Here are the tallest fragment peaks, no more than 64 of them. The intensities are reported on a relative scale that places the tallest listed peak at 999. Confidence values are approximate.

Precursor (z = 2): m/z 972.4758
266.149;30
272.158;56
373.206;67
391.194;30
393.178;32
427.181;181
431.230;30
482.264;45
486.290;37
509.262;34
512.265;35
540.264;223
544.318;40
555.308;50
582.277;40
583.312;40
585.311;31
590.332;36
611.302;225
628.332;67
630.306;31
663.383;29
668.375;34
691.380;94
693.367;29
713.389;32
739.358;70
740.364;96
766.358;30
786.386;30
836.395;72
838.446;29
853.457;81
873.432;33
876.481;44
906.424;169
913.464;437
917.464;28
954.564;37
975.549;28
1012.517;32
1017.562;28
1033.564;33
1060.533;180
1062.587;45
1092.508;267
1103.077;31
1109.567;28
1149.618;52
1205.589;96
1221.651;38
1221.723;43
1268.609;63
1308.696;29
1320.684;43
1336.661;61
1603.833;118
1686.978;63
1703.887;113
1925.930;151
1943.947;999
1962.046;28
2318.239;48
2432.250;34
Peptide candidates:
#1 PAEELAQLWAAEELDMK (confidence 99%)
Calculated monoisotopic mass: 1942.9346 Da
Precursor error: +1.2 ppm
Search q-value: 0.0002
From protein: Aminopeptidase B (RNPEP, Q9H4A4)
Position in protein: 504-520
Protein's organism: Homo sapiens
Fragment assignments: y3 = 393.18, y8 = 906.42, y9 = 1092.51, y10 = 1205.59, b4 = 427.18, b5 = 540.26, b6 = 611.30, b7 = 739.36, b10 = 1109.57, parent = 1943.95

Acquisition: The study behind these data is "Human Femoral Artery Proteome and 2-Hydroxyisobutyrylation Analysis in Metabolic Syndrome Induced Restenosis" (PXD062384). The analysed material came from Homo sapiens. The protein sample was treated with trypsin for digestion. These spectra were measured on timsTOF Pro. Peaks come from MaxQuant's processed lists, in which most multiply charged fragments are given as 1+.